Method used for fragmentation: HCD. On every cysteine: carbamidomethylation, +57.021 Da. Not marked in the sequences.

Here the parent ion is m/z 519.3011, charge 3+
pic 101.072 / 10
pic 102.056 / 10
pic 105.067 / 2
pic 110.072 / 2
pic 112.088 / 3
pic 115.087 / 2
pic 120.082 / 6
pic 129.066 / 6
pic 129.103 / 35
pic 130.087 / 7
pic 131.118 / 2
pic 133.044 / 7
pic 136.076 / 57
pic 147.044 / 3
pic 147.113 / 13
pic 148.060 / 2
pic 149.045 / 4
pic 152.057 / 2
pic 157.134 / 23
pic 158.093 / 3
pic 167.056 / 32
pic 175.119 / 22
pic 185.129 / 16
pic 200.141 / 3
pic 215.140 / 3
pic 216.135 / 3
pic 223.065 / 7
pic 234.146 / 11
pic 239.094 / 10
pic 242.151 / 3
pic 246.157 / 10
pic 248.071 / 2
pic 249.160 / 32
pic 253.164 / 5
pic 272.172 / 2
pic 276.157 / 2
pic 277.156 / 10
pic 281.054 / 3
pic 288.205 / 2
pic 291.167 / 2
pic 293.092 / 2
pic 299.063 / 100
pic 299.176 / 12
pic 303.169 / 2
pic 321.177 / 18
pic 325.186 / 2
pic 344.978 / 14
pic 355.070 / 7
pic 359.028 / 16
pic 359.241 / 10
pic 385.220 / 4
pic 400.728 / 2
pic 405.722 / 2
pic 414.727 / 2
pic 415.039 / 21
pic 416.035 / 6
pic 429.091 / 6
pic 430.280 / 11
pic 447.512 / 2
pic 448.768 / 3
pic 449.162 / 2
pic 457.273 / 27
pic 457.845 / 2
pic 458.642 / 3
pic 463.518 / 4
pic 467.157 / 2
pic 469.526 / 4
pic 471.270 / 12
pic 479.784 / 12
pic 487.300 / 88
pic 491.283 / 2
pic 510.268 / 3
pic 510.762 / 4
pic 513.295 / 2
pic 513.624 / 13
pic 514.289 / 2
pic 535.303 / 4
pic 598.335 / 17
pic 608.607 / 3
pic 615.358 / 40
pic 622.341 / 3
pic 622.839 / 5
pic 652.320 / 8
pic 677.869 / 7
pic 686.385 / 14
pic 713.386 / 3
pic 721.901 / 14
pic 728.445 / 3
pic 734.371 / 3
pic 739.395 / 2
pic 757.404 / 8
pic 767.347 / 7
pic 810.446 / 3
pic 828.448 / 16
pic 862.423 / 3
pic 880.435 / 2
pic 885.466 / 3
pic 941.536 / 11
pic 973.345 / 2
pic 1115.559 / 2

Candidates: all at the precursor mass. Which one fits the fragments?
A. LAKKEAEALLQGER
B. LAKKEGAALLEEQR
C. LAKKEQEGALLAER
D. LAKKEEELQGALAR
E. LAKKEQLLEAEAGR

LAKKEEELQGALAR, candidate D. b and y ions with a match: 6 for A, 6 for B, 6 for C, 16 for D and 6 for E.

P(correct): 0.99
Marked peaks:
| m/z | ion |
|---|---|
| 175.119 | y1 |
| 246.157 | y2 |
| 359.241 | y3 |
| 430.280 | y4 |
| 487.300 | y5 |
| 615.358 | y6 |
| 728.445 | y7 |
| 622.341 | y11²⁺ |
| 686.385 | y12²⁺ |
| 721.901 | y13²⁺ |
| 185.129 | b2 |
| 828.448 | b7 |
| 414.727 | b7²⁺ |
| 941.536 | b8 |
| 471.270 | b8²⁺ |
| 535.303 | b9²⁺ |
| 158.093 | y1-NH3 |
| 598.335 | y6-NH3 |
| 677.869 | y12-NH3²⁺ |
| 713.386 | y13-NH3²⁺ |
| 810.446 | b7-H2O |
| 405.722 | b7-H2O²⁺ |
| 157.134 | a2 |
| 513.295 | parent-H2O³⁺ |
| 513.624 | parent-NH3³⁺ |
| 242.151 | internal GAL |
| 101.072 | imm Q |
| 102.056 | imm E |
| 112.088 | imm R-NH3 |